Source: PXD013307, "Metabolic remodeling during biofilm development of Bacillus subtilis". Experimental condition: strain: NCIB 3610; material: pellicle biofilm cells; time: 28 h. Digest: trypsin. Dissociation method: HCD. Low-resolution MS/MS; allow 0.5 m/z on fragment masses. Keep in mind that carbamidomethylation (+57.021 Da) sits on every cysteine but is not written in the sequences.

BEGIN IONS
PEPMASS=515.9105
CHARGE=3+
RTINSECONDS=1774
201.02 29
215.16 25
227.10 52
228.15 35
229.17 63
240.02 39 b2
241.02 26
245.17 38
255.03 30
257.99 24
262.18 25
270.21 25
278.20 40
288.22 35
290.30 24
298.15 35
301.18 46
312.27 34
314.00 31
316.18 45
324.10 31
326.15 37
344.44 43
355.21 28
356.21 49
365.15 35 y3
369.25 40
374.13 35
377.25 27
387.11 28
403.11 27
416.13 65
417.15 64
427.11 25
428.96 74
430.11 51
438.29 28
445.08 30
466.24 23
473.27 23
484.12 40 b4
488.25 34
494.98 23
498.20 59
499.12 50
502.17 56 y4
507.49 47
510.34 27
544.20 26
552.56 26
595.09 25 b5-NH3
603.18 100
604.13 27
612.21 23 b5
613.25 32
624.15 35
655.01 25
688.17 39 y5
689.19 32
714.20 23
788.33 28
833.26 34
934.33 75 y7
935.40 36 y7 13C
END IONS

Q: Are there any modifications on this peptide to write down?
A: Yes, it is modified: cyclisation to pyroglutamate on the N-terminus and oxidation on M11.

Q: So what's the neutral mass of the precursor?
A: 1544.710 Da; that is (m/z − 1.00728) times 3.

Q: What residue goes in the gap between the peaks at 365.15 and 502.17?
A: With a residue mass of 137.06, histidine (H) matches the gap of 137.02.

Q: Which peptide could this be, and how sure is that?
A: (pyro)-QKDEQFVWHAM(ox)K (prob. 99%)

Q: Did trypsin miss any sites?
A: The number of missed sites is 1: after K2.

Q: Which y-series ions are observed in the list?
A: y3, y4, y5 and y7.

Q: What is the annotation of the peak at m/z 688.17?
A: m/z 688.17 = y5; the last 5 residues (WHAMK), charge 1+.